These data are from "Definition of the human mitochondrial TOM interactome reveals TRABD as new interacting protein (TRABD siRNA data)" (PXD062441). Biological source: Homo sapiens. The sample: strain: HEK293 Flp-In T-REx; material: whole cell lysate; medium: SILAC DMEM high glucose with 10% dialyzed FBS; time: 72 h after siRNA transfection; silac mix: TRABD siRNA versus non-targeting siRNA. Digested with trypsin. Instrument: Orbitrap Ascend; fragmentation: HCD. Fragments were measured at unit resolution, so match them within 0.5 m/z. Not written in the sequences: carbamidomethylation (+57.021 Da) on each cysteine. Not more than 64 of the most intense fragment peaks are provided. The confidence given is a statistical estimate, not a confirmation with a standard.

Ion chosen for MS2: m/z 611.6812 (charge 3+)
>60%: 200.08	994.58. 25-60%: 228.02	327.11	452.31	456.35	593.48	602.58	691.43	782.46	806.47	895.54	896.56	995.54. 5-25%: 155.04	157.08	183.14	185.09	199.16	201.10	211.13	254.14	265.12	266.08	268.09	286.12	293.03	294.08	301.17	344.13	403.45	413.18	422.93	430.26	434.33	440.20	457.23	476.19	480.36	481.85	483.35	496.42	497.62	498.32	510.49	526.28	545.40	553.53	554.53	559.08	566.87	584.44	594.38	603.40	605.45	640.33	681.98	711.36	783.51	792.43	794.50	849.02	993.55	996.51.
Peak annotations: 155.04 (y1) | 254.14 (y2) | 452.31 (y4) | 483.35 (y9++) | 545.40 (b4) | 584.44 (b10++) | 691.43 (b12++) | 792.43 (y14++) | 849.02 (y15++)
Peptide: K[+8.0142]LER[+10.0083]PPETPTVDPTVK[+8.0142] [99%]
Monoisotopic mass: 1832.0254 Da
Share of listed intensity explained: 13%
Protein: Chromodomain-helicase-DNA-binding protein 4 (CHD4, Q14839)
Residues: 696-711
Taxon: Homo sapiens
Observed mass: 1832.022 Da
Order taken from the database: E3-R4, P5-E7, T8-T10, V11-D12, P13-T14